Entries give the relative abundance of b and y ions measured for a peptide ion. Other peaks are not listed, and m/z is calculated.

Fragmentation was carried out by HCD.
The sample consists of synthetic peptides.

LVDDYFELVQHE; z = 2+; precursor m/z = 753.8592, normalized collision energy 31
    148.060 → 13 [y1+]
    213.160 → 92 [b2+]
    285.119 → 98 [y2+]
    328.187 → 25 [b3+]
    413.178 → 55 [y3+]
    443.214 → 30 [b4+]
    512.246 → 50 [y4+]
    606.277 → 8 [b5+]
    625.330 → 45 [y5+]
    754.373 → 100 [y6+]
    882.388 → 17 [b7+]
    901.441 → 70 [y7+]
    1064.505 → 29 [y8+]
    1179.532 → 21 [y9+]
    1294.559 → 98 [y10+]
    1393.627 → 12 [y11+]

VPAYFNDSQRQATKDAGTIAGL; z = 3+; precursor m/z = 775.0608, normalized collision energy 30
    132.102 → 68 [y1+]
    189.123 → 100 [y2+]
    197.128 → 76 [b2+]
    260.160 → 50 [y3+]
    268.166 → 53 [b3+]
    373.245 → 12 [y4+]
    431.229 → 29 [b4+]
    689.331 → 18 [b12++]
    692.340 → 12 [b6+]
    758.908 → 29 [y15++]
    803.902 → 9 [b14++]
    807.367 → 9 [b7+]
    816.421 → 12 [y16++]
    861.416 → 15 [b15++]
    873.442 → 44 [y17++]
    896.934 → 15 [b16++]
    925.445 → 18 [b17++]
    946.977 → 56 [y18++]
    975.969 → 18 [b18++]
    1028.508 → 68 [y19++]
    1032.511 → 15 [b19++]
    1064.027 → 85 [y20++]
    1112.553 → 44 [y21++]

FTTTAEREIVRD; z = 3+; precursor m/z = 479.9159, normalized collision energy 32
    134.045 → 4 [y1+]
    249.123 → 7 [b2+]
    290.146 → 1 [y2+]
    389.214 → 1 [y3+]
    394.225 → 5 [y6++]
    458.746 → 3 [y7++]
    494.265 → 9 [y8++]
    502.298 → 2 [y4+]
    544.788 → 23 [y9++]
    595.312 → 100 [y10++]
    631.341 → 1 [y5+]
    645.836 → 61 [y11++]

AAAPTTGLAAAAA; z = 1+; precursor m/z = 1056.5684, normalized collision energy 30
    214.119 → 8 [b3+]
    374.203 → 18 [y5+]
    412.219 → 6 [b5+]
    487.287 → 7 [y6+]
    570.288 → 24 [b7+]
    683.372 → 100 [b8+]
    754.409 → 80 [b9+]
    825.446 → 57 [b10+]
    843.457 → 20 [y10+]
    896.484 → 27 [b11+]
    967.521 → 10 [b12+]